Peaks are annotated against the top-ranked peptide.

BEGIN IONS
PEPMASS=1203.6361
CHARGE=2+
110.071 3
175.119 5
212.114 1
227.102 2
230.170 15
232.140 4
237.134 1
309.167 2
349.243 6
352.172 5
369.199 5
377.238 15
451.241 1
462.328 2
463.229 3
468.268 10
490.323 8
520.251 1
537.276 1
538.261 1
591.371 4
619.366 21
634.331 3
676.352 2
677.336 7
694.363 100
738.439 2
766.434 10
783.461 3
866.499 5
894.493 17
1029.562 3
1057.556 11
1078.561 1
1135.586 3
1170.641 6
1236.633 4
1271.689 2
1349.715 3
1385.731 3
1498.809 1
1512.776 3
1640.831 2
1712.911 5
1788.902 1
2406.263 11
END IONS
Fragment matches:
ion	m/z
H immonium	110.071
y1	175.119
PE internal	227.102
intact tag	230.170
y2	232.140
VH internal	237.134
a1	349.243
y3-NH3	352.172
y3	369.199
b1	377.238
y4-NH3	451.241
a2	462.328
PEVH internal	463.229
y4	468.268
b2	490.323
PEVHG internal	520.251
a3	591.371
b3	619.366
y6-H2O	676.352
y6-NH3	677.336
y6	694.363
a4	738.439
b4	766.434
a5	866.499
b5	894.493
a6	1029.562
b6	1057.556
y10	1078.561
y11	1135.586
b7	1170.641
y12	1236.633
b8	1271.689
y13	1349.715
b10	1385.731
b11	1498.809
y14	1512.776
y15	1640.831
b13	1712.911
p	2406.263
Match: [TMT6plex]-FLEFQYLTGGLVDPEVHGR 0.99
Modified residues: a TMT 6/10/11-plex tag on the N-terminus; Theoretical neutral mass: 2405.2582 Da; Bond coverage: 16 of 18; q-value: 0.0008; Protein match: Desmoplakin (DSP, P15924); Protein positions: 2726-2744; Protein's organism: Homo sapiens; Observed mass: 2405.258 Da; Residues whose order the peaks leave open: V12-D13, P14-E15

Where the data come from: organism=Homo sapiens. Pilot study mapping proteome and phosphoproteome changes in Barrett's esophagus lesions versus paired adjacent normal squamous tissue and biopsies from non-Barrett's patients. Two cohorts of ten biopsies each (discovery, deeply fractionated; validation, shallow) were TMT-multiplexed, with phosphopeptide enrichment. Sample conditions: material: esophageal biopsy; multiplexed: Barrett's esophagus, paired adjacent normal and non-Barrett's control biopsies. Protease used: trypsin. Instrument used: Q Exactive HF-X. Fragments with a clear isotope pattern were recalculated as singly charged ions.